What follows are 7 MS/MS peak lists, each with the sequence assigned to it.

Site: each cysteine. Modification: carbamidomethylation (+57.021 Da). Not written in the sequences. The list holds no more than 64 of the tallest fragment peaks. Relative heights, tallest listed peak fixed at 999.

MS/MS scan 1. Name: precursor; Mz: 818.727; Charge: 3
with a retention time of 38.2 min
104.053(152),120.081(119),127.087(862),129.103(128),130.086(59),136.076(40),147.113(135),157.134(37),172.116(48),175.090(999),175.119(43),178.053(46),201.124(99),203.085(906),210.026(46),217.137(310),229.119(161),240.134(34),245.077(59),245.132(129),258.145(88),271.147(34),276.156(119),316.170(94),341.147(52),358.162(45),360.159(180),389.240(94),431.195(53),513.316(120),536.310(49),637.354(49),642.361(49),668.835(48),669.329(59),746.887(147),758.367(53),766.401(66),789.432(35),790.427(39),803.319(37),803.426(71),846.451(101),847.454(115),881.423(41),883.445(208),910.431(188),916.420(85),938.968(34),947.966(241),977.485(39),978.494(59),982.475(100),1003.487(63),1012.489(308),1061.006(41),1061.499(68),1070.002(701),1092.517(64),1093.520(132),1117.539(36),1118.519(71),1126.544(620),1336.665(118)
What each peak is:
  147.113 y1
  276.156 y2
  389.240 y3
  536.310 y4
  637.354 y5
  766.401 y6
  881.423 y7
  982.475 y8
  1336.665 y12
  668.835 y12(2+)
  746.887 y13(2+)
  803.426 y14(2+)
  883.445 y15(2+)
  947.966 y16(2+)
  1012.489 y17(2+)
  1070.002 y18(2+)
  1126.544 y19(2+)
  203.085 b2
  316.170 b3
  431.195 b4
  129.103 y1-18
  130.086 y1-17
  258.145 y2-18
  938.968 y16-18(2+)
  1003.487 y17-18(2+)
  1117.539 y19-18(2+)
  175.090 a2
  201.124 int(TV)
  217.137 int(ML-28)
  229.119 int(LD)
  245.077 int(DE)
  245.132 int(ML)
  358.162 int(LDE)
  360.159 int(MLD)
  104.053 immonium M
  120.081 immonium F
Best match: AMLDEECLRPGTVTDETFLEK
Estimated confidence: 99%
Other possibilities: none

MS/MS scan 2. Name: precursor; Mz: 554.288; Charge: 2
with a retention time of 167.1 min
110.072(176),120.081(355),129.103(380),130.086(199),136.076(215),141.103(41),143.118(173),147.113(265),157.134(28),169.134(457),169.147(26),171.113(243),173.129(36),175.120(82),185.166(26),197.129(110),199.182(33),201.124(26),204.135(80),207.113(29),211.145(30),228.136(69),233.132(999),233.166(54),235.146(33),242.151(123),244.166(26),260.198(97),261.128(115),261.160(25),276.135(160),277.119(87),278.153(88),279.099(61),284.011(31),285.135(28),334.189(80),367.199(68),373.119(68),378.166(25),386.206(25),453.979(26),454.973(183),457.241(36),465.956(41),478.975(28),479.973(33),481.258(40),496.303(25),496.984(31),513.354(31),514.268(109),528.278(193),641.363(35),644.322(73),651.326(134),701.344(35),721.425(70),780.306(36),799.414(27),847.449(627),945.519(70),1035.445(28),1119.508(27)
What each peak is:
  147.113 y1
  204.135 y2
  367.199 y3
  514.268 y4
  651.326 y5
  847.449 y7
  261.128 b2
  129.103 y1-18
  130.086 y1-17
  197.129 b2-64
  233.132 a2
  211.145 int(LP)
  285.135 int(HF)
  334.189 int(PVH)
  481.258 int(PVHF)
  644.322 int(PVHFY)
  701.344 int(PVHFYG)
  110.072 immonium H
  120.081 immonium F
  136.076 immonium Y
Best match: M[Oxidation]LPVHFYGK
Estimated confidence: 99%
Other possibilities: none

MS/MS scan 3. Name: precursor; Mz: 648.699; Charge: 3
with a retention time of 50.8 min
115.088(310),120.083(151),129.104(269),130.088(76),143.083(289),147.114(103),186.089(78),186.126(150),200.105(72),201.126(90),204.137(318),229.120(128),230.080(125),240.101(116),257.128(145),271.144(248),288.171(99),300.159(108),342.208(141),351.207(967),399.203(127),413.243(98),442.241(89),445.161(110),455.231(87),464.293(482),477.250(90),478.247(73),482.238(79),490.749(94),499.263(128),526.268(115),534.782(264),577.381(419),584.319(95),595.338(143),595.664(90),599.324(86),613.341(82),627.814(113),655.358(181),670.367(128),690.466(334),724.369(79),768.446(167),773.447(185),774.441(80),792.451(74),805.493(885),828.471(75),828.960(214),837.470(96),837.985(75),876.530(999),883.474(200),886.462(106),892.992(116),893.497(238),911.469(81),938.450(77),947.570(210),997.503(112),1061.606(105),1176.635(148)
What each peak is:
  147.114 y1
  204.137 y2
  351.207 y3
  464.293 y4
  577.381 y5
  690.466 y6
  805.493 y7
  876.530 y8
  947.570 y9
  1061.606 y10
  1176.635 y11
  129.104 y1-18
  130.088 y1-17
  186.126 y2-18
  828.960 y16-18(2+)
  115.088 int(AA-28)
  143.083 int(AA)
  186.089 int(NA)
  201.126 int(ID-28)
  229.120 int(ID)
  230.080 int(DN)
  257.128 int(NAA)
  300.159 int(AID)
  342.208 int(DLL)
  413.243 int(ADLL)
  120.083 immonium F
Best match: RIASRAIDNAADLLIFGK
Estimated confidence: 90%
Other possibilities: none

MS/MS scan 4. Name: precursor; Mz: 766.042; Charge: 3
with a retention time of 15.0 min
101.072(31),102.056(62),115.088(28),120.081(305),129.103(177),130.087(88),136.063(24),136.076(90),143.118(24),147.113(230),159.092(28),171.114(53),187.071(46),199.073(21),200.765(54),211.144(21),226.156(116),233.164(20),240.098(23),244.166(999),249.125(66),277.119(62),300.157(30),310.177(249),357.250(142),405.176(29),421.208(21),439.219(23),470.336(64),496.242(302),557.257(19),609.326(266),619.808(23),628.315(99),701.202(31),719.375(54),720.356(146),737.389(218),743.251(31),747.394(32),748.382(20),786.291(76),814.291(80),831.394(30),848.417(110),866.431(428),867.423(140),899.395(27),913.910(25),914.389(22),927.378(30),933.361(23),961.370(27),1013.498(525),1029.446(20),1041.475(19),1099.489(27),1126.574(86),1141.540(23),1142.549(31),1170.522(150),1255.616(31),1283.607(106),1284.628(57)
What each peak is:
  147.113 y1
  310.177 y2
  439.219 y3
  496.242 y4
  609.326 y5
  737.389 y6
  866.431 y7
  1013.498 y8
  1126.574 y9
  1255.616 y10
  628.315 y10(2+)
  129.103 y1-18
  130.087 y1-17
  421.208 y3-18
  719.375 y6-18
  720.356 y6-17
  848.417 y7-18
  619.808 y10-17(2+)
  143.118 int(LG-28)
  171.114 int(LG)
  187.071 int(GE)
  249.125 int(FE-28)
  277.119 int(FE)
  300.157 int(LGE)
  405.176 int(FEQ)
  101.072 immonium Q
  102.056 immonium E
  120.081 immonium F
  136.076 immonium Y
Best match: [Acetyl]-QNLIKQNCELFEQLGEYK
Estimated confidence: 90%
Other possibilities: none

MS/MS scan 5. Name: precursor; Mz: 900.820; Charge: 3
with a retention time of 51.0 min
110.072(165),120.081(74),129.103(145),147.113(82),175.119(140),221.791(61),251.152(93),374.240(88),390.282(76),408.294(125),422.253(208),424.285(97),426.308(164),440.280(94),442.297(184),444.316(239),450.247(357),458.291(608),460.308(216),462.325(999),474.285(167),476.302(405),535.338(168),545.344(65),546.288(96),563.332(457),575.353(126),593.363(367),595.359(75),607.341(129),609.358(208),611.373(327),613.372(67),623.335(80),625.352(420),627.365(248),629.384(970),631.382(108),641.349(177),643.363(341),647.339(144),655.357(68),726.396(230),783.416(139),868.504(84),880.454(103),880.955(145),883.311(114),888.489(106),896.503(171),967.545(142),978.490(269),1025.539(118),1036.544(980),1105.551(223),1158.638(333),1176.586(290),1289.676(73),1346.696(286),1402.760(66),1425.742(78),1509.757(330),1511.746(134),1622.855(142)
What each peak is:
  147.113 y1
  374.240 y3
  546.288 y5
  647.339 y6
  1105.551 y11
  1176.586 y12
  1289.676 y13
  1346.696 y14
  1509.757 y15
  1622.855 y16
  880.454 y17(2+)
  1036.544 y21(2+)
  129.103 y1-18
  110.072 immonium H
  880.955 y17(2+)+i
Best match: SSAVRKAGIAHLYGIAGSTNVTGDQVK
Estimated confidence: 90%
Other possibilities: none

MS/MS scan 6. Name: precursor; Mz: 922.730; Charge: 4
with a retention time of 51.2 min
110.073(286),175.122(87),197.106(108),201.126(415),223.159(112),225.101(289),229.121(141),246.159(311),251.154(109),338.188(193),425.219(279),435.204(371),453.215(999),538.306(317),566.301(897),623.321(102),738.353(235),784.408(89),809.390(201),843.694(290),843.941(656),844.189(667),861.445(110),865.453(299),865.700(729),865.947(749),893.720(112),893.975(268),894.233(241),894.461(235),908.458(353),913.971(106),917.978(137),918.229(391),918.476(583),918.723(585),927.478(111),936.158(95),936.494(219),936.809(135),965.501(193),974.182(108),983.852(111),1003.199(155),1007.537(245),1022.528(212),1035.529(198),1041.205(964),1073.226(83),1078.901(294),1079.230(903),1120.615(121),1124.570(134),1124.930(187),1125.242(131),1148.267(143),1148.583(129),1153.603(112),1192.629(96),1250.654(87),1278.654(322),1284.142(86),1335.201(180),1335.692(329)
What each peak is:
  894.461 y26(3+)
  927.478 y27(3+)
  1022.528 y30(3+)
  1079.230 y32(3+)
  1124.930 y33(3+)
  843.941 y33(4+)
  865.700 y34(4+)
  893.975 y35(4+)
  229.121 b2
  453.215 b4
  566.301 b5
  623.321 b6
  738.353 b7
  809.390 b8
  908.458 b9
  1007.537 b10
  1120.615 b11
  435.204 b4-18
  201.126 a2
  425.219 a4
  538.306 a5
  918.229 parent-18(4+)
  918.476 parent-17(4+)
  338.188 int(LSH)
  110.073 immonium H
  844.189 y33(4+)+i
  865.947 y34(4+)+i
  894.233 y35(4+)+i
  918.723 parent-17(4+)+i
Best match: DLSHIGDAVVISCAKDGVKFSASGELGNGNIKLSQT
Estimated confidence: 90%
Other possibilities: none

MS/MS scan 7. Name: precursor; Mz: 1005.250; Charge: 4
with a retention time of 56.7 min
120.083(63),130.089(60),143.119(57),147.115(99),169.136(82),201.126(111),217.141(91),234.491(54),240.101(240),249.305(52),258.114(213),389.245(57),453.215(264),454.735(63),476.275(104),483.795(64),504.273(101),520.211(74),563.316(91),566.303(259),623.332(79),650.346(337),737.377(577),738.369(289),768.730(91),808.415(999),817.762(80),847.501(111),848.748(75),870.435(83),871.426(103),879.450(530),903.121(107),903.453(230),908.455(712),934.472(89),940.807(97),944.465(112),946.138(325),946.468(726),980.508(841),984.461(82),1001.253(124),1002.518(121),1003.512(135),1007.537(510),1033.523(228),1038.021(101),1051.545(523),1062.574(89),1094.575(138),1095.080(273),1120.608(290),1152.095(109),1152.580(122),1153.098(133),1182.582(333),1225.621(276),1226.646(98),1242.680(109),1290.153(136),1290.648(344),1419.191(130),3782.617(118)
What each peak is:
  147.115 y1
  389.245 y3
  476.275 y4
  563.316 y5
  650.346 y6
  737.377 y7
  808.415 y8
  879.450 y9
  903.453 y24(3+)
  1419.191 y25(2+)
  946.468 y25(3+)
  1003.512 b24(3+)
  1152.580 b29(3+)
  130.089 y1-17
  520.211 int(DFEQ)
  120.083 immonium F
Best match: [Acetyl]-EREIVRDIKEKLCYVALDFEQEMAMAASSSSLEK
Estimated confidence: 90%
Other possibilities: none

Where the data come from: organism=Homo sapiens. Dissociation method: HCD.